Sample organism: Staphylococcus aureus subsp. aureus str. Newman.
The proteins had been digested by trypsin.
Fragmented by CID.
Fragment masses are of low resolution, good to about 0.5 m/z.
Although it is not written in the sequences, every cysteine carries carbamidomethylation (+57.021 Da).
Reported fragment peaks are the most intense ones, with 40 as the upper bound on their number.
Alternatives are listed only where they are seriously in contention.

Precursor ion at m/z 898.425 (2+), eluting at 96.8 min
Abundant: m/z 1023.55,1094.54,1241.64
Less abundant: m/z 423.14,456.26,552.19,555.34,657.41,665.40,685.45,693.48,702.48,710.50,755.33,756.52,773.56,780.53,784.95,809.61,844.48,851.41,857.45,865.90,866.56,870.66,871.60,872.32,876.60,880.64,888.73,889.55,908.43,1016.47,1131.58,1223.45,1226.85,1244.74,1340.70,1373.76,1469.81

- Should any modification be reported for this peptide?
  Yes, specifically oxidation on M15.

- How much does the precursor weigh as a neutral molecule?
  1794.835 Da, where the mass equals 2 times (m/z − 1.00728).

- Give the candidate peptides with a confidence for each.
  LNVEVFADGADIEEM(ox)K
Estimated confidence: near certain

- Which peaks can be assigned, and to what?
  * 423.14 = y3
* 456.26 = b4
* 552.19 = y4
* 555.34 = b5
* 665.40 = y5
* 685.45 = b6-NH3
* 702.48 = b6
* 755.33 = b7-H2O
* 756.52 = b7-NH3
* 773.56 = b7
* 780.53 = y6
* 784.95 = y14++
* 851.41 = y7
* 870.66 = b8-H2O
* 871.60 = b8-NH3
* 908.43 = y8
* 1016.47 = b10
* 1023.55 = y9
* 1094.54 = y10
* 1131.58 = b11
* 1226.85 = b12-H2O
* 1241.64 = y11
* 1244.74 = b12
* 1340.70 = y12
* 1373.76 = b13
* 1469.81 = y13